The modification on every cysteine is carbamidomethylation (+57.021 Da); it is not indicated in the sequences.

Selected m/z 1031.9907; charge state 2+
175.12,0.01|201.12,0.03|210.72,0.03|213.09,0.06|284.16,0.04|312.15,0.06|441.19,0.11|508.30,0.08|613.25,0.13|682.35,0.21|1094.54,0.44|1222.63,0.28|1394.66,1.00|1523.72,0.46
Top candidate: DLPDVEGDQANNISTFATR
Est. probability: 0.90
Chemical formula: C86H135N25O34 | Calculated monoisotopic mass: 2061.9603 Da | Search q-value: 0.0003 | Protein match: Homogentisate solanesyltransferase, chloroplastic (HST, A1JHN0) | Position in protein: 266-284 | Organism: Chlamydomonas reinhardtii | Measured neutral mass: 2061.967 Da | Order not fixed by the main ion series: D1-D4, G7-D8, A10-I13, S14-T18
Assignments:
1394.66 y13
1523.72 y14
1094.54 y10
1222.63 y11
682.35 y6
613.25 internal PDVEGD
441.19 b4
312.15 internal PDV
213.09 internal PD
201.12 a2
175.12 y1

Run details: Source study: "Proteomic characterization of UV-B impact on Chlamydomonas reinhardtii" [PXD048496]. The biological source of the sample is Chlamydomonas reinhardtii. Conditions of this sample: material: cells, membrane-enriched pellet; treatment: UV-B; time: 16 h; medium: High Salt Medium. Enzymatic digestion was performed using trypsin. Measured on Q Exactive HF.